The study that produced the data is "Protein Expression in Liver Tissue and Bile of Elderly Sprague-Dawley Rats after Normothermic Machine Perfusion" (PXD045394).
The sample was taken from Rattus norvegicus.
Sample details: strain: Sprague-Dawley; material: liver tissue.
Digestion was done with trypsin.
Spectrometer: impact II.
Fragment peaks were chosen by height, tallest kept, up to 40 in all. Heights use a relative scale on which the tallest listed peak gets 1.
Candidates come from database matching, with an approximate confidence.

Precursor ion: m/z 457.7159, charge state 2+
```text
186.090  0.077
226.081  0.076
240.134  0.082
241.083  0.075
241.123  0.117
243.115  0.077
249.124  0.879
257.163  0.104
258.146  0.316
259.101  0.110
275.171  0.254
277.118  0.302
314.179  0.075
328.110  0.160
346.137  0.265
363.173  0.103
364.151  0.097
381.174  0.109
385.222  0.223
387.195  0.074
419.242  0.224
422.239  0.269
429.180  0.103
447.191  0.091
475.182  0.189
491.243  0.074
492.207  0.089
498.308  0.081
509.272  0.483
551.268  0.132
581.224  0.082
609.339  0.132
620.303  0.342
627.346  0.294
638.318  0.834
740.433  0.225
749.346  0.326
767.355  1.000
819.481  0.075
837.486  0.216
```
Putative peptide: FEESFQK
Match probability: 99%
Modifications: none | Elemental formula: C42H59N9O14 | Calculated monoisotopic mass: 913.4181 Da | Precursor mass error: -1.0 ppm | Intensity explained: 65% | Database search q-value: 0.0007 | Organism: Rattus norvegicus | Measured neutral mass: 913.417 Da
Annotated peaks:
m/z 767.355: y6
m/z 249.124: a2
m/z 638.318: y5
m/z 509.272: y4
m/z 620.303: y5-H2O
m/z 749.346: y6-H2O
m/z 258.146: y2-NH3
m/z 277.118: b2
m/z 422.239: y3
m/z 346.137: internal ESF-H2O
m/z 275.171: y2
m/z 475.182: b4-H2O
m/z 257.163: y2-H2O
m/z 364.151: internal ESF
m/z 492.207: internal ESFQ